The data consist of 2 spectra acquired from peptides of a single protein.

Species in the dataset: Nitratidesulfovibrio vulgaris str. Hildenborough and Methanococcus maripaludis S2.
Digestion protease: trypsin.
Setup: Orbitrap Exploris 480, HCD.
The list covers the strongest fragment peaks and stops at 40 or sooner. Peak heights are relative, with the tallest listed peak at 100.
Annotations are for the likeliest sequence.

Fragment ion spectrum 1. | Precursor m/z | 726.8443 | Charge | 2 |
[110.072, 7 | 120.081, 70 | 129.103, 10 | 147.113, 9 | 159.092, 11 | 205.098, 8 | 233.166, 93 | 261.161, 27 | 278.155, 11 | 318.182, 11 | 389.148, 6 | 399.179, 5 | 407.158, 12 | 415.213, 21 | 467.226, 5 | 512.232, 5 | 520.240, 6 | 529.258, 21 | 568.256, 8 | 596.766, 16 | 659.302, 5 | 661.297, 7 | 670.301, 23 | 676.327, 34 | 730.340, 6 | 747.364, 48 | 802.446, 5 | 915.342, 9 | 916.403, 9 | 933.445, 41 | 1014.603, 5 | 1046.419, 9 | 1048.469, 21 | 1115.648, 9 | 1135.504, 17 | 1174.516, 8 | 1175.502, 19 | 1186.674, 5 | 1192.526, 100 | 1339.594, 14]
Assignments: 1192.526 = y10, 233.166 = a2, 120.081 = immonium F, 747.364 = y6, 933.445 = y7, 676.327 = y5, 261.161 = b2, 670.301 = y11++, 415.213 = y3, 1048.469 = y8, 529.258 = y4, 1175.502 = y10-NH3, 1135.504 = y9, 596.766 = y10++, 1339.594 = y11, 407.158 = internal FGSD, 278.155 = y2, 159.092 = immonium W, 318.182 = b3, 129.103 = y1-H2O, 147.113 = y1, 1174.516 = y10-H2O, 568.256 = y9++, 205.098 = internal FG, 110.072 = immonium H, 661.297 = y11-H2O++, 730.340 = y6-NH3, 389.148 = internal SDW, 520.240 = b5, 467.226 = y7++, 512.232 = y4-NH3, 659.302 = y5-NH3, 399.179 = internal FNH
Likeliest peptide: LFGSDWAFNHMK
Est. probability: 0.99
Alternative assignments: -

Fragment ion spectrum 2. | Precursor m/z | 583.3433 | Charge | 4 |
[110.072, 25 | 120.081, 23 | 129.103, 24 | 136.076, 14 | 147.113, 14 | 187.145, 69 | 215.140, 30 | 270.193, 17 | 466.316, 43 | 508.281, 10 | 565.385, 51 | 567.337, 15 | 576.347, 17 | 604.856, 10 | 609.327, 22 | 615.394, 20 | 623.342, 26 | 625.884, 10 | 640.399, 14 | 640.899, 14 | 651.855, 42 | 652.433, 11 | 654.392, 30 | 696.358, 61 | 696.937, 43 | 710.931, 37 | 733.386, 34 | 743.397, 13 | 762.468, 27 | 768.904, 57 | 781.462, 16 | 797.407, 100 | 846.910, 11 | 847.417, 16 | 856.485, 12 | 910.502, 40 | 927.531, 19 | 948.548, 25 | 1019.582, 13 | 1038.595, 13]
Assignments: 797.407 = y7, 696.358 = y6, 565.385 = b5, 466.316 = b4, 910.502 = b8, 710.931 = b13++, 654.392 = b12++, 129.103 = y1-H2O, 120.081 = immonium F, 609.327 = y5, 270.193 = b2, 576.347 = b10++, 781.462 = b7, 567.337 = b10-H2O++, 147.113 = y1, 1038.595 = b9, 625.884 = b11++, 508.281 = y4
Likeliest peptide: RLPVVSEEKLVGIITSTDFVK
Est. probability: 0.99
Alternative assignments: -
Likely interfering peptide: TLAYGPEAWFGAALRK (3+), giving 215.140 = b2, 615.394 = y6, 762.468 = y7, 948.548 = y8, 1019.582 = y9

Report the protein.
CBS domain (MMP1252, Q6LXU5, Methanococcus maripaludis).

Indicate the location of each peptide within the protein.
RLPVVSEEKLVGIITSTDFVK (179-199), LFGSDWAFNHMK (200-211).

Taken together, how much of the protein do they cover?
33/279 residues (12%).